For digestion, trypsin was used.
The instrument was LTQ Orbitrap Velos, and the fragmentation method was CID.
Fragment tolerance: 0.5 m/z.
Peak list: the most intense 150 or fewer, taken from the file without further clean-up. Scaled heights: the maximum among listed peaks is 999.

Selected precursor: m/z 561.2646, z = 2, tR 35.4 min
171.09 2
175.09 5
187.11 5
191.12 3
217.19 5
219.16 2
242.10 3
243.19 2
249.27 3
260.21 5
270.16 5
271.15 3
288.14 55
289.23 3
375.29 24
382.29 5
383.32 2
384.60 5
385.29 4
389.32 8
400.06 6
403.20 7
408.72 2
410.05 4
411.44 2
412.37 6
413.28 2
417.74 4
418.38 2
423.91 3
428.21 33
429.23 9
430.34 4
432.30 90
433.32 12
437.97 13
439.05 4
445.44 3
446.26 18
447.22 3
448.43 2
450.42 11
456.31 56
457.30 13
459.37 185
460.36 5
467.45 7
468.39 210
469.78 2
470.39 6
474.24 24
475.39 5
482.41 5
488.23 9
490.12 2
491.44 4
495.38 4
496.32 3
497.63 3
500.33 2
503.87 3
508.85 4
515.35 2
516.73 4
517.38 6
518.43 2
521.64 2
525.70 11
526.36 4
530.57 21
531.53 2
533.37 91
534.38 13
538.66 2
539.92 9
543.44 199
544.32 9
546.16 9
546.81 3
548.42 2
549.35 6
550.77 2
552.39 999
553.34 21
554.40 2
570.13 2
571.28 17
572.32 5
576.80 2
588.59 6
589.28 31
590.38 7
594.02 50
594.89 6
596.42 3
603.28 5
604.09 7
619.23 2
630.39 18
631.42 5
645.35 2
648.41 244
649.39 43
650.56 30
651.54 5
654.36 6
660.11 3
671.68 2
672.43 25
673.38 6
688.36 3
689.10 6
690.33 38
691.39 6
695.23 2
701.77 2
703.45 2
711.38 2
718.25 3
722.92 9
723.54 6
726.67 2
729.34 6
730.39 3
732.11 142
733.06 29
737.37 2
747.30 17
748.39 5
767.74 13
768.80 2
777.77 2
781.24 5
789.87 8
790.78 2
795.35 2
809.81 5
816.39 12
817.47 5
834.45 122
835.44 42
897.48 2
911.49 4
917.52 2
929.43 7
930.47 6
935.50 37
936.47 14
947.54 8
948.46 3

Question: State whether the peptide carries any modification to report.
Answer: The answer is no.

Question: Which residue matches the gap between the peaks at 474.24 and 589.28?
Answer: The residue matching the gap of 115.04 is aspartate (D), residue mass 115.03.

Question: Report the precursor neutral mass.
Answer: The expression (m/z − 1.00728) × 2 evaluates to 1120.515 Da.

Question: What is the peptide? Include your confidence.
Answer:
- ADTWDTGSLR, almost certain

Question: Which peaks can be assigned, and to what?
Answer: 375.29 y(3) | 432.30 y(4) | 533.37 y(5) | 648.41 y(6) | 834.45 y(7) | 935.50 y(8) | 468.39 y(8)(2+) | 288.14 b(3) | 474.24 b(4) | 589.28 b(5) | 690.33 b(6) | 459.37 y(8)-H2O(2+) | 456.31 b(4)-H2O | 672.43 b(6)-H2O | 552.39 p-H2O(2+) | 433.32 y(4) M+1 | 457.30 b(4)-H2O M+1 | 475.39 b(4) M+1 | 534.38 y(5) M+1 | 590.38 b(5) M+1 | 649.39 y(6) M+1 | 673.38 b(6)-H2O M+1 | 691.39 b(6) M+1 | 835.44 y(7) M+1 | 936.47 y(8) M+1

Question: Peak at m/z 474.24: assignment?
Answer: m/z 474.24, ion b(4), the first 4 residues (ADTW), charge 1+.

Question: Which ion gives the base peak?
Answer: That's p-H2O(2+) at m/z 552.39, in other words the whole peptide after loss of water.

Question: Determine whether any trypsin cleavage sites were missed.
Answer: No missed sites.

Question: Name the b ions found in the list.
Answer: b3, b4, b5 and b6.